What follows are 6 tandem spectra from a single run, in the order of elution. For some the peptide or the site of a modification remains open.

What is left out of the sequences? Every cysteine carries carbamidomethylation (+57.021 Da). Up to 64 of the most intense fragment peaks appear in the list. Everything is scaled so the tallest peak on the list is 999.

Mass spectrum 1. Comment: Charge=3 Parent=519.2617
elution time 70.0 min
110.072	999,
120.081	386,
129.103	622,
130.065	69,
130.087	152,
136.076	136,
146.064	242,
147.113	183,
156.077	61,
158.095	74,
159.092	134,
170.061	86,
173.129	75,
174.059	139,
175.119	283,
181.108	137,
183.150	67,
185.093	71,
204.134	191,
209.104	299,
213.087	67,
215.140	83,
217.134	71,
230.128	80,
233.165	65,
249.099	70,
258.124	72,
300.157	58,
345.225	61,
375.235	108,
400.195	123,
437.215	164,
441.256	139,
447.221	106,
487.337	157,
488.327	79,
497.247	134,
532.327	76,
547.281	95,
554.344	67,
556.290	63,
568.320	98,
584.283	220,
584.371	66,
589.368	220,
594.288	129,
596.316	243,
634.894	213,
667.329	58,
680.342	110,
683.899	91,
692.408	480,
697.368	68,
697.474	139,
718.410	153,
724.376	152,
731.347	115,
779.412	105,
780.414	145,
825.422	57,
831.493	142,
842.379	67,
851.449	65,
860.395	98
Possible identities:
1) HALDFIQHFNEGK (firm, 99%)
Precursor mass error: +3.4 ppm
Protein's organism: Mus musculus
Observed mass: 1554.763 Da
Matched peaks:
y1+ +K 147.11
y2+ +G 204.13
y4+ +NE 447.22
y5+ +F 594.29
y6+ +H 731.35
b2+ +HA 209.10
b4+ +LD 437.22
b5+ +F 584.28
b6+ +I 697.37
b7+ +Q 825.42
y1-H2O+ 129.10
y1-NH3+ 130.09
y7-NH3+ 842.38
a2+ 181.11
a5+ 556.29
internal ALD 300.16
imm H 110.07
imm F 120.08

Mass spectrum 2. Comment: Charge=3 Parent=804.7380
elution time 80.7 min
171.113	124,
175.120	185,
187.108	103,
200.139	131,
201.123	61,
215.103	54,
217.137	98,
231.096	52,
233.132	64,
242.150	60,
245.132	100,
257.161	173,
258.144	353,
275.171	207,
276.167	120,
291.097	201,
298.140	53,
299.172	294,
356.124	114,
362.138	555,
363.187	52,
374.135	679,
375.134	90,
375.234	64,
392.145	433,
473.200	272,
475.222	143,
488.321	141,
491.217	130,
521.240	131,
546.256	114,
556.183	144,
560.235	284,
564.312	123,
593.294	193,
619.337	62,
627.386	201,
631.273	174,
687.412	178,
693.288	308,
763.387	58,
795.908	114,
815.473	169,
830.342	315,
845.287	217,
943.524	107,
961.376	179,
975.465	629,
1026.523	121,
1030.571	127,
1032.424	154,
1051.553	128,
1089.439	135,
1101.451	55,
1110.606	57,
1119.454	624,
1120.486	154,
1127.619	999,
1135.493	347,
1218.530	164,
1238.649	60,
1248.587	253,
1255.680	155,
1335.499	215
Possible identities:
1) NLERPLQAELCFNHVVESEK (tentative, 60%)
Observed mass: 2411.192 Da
Matched peaks:
y3+ +SEK 363.19
y10+ 1248.59
b9+ 1051.55
y2-H2O+ 258.14
b5-NH3+ 593.29
a2+ 200.14

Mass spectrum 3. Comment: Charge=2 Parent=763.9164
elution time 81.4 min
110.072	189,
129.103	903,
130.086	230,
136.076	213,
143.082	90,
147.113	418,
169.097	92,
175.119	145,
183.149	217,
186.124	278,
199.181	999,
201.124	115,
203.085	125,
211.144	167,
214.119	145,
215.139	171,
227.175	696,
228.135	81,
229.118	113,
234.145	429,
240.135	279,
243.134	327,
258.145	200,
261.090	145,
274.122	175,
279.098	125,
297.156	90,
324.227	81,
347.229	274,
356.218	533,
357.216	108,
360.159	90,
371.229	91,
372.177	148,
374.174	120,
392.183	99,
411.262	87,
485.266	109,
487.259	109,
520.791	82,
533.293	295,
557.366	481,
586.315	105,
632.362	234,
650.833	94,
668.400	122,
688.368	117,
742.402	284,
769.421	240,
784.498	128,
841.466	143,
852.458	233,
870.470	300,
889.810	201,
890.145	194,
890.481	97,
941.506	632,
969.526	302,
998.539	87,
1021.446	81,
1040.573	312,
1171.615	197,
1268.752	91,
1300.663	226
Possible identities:
1) LLEMVATHVGSLEK (firm, 99%)
Precursor mass error: +0.5 ppm
Protein's organism: Mus musculus
Observed mass: 1525.818 Da
Matched peaks:
y1+ +K 147.11
y5+ 533.29
y6+ +V 632.36
y7+ +H 769.42
y8+ +T 870.47
y9+ +A 941.51
y10+ +V 1040.57
y10++ 520.79
y11+ +M 1171.62
y11++ 586.32
y12+ +E 1300.66
y12++ 650.83
b2+ +LL 227.18
b3+ +E 356.22
b4+ +M 487.26
y1-H2O+ 129.10
y1-NH3+ 130.09
y2-H2O+ 258.15
y3-H2O+ 371.23
y8-H2O+ 852.46
a2+ 199.18
internal SL 201.12
internal LE-CO 215.14
internal LE 243.13
internal EM 261.09
internal VGSL 357.22
internal EMV 360.16
internal LEM 374.17
imm H 110.07

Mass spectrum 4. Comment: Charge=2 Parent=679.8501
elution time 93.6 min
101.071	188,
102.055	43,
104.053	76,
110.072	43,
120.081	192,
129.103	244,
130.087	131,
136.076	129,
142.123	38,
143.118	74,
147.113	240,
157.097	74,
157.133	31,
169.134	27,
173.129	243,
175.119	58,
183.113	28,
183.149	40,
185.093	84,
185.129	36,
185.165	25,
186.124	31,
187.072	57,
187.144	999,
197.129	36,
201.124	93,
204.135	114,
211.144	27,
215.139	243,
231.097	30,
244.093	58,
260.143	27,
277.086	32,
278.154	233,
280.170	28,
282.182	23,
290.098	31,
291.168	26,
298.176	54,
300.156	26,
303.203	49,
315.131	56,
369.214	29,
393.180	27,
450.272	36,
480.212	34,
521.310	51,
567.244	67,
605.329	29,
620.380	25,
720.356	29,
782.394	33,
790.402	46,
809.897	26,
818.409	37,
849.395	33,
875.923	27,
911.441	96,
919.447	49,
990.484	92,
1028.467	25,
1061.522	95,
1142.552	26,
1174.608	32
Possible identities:
1) SPLAAEMQWAVR (good, 90%)
Precursor mass error: +3.2 ppm
Protein's organism: Mus musculus
Observed mass: 1357.686 Da
Matched peaks:
y1+ +R 175.12
y6+ 790.40
y7+ +E 919.45
y8+ +A 990.48
y9+ +A 1061.52
y10+ +L 1174.61
b2+ +SP 185.09
b3+ +L 298.18
b4+ +A 369.21
b3-H2O+ 280.17
a2+ 157.10
imm Q 101.07
imm E 102.06
imm M 104.05

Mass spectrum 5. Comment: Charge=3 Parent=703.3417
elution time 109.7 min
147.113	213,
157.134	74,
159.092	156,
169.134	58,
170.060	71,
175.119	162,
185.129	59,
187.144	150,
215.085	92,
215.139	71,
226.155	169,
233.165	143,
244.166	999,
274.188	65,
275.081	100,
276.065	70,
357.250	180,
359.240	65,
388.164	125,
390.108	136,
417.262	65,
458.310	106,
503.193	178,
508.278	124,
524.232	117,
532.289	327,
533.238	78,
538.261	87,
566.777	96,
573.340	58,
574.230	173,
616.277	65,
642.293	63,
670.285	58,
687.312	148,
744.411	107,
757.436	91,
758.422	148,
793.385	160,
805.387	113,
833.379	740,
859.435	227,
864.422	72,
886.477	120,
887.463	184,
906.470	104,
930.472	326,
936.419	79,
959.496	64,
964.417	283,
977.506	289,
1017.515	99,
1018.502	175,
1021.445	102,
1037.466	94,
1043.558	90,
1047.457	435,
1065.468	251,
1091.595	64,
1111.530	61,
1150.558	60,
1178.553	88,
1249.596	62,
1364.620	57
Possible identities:
1) RFLDGDEMTLADCNLLPK (firm, 99%)
Precursor mass error: -2.2 ppm
Protein's organism: Mus musculus
Observed mass: 2107.003 Da
Matched peaks:
y1+ +K 147.11
y2+ +P 244.17
y3+ +L 357.25
y6+ +CNL 744.41
y7+ +D 859.44
y8+ +A 930.47
y9+ +L 1043.56
b3+ +RFL 417.26
b4+ +D 532.29
b7+ +GDE 833.38
b8+ +M 964.42
b9+ +T 1065.47
b9++ 533.24
b10+ +L 1178.55
b11+ +A 1249.60
b12+ +D 1364.62
y2-H2O+ 226.16
b6-NH3+ 687.31
b9-H2O+ 1047.46
b9-H2O++ 524.23
a7+ 805.39
a8+ 936.42
a10+ 1150.56
internal LA-CO 157.13
internal LA 185.13
internal TL-CO 187.14
internal TL 215.14
internal CN 275.08
internal DC 276.07
internal CNL 388.16
internal DCN 390.11
internal DCNL 503.19

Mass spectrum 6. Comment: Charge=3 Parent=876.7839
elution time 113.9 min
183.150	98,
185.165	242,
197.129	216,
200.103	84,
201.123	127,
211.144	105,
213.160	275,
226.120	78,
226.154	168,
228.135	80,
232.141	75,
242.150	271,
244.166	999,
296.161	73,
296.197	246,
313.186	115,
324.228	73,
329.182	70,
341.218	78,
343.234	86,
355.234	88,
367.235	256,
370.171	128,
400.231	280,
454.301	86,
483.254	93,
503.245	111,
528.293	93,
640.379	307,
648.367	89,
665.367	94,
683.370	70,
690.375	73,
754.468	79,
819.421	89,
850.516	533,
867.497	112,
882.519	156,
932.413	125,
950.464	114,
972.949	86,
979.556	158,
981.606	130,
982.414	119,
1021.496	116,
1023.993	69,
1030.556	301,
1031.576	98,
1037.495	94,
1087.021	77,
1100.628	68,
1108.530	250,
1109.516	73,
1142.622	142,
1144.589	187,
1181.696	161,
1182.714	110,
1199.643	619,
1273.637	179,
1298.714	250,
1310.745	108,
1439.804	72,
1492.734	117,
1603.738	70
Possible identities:
1) VPGSQLTVGYMEEHGFTEPILVPK (good, 90%)
Precursor mass error: -0.2 ppm
Protein's organism: Mus musculus
Observed mass: 2627.330 Da
Matched peaks:
y2+ +PK 244.17
y3+ +V 343.23
y10+ 1100.63
y20++ 1144.59
b2+ +VP 197.13
b7+ 683.37
b20++ 1087.02
b7-H2O+ 665.37
b18-H2O++ 972.95
a3+ 226.15
internal PIL 324.23
internal SQL 329.18
internal PGSQ 370.17
internal PGSQL 483.25
Probable second peptide in the scan: VLIQVGYEPLPPTIGR (2+), giving b2+ 213.16, y2+ 232.14, b4+ 454.30, y6+ 640.38, y8+ 850.52, y9+ 979.56, y10+ 1142.62, y11+ 1199.64, y12+ 1298.71

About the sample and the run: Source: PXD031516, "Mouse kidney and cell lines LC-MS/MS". Organism: Mus musculus. The sample: genotype: wild type. Proteins were digested with trypsin. The technique used to fragment the peptides was HCD.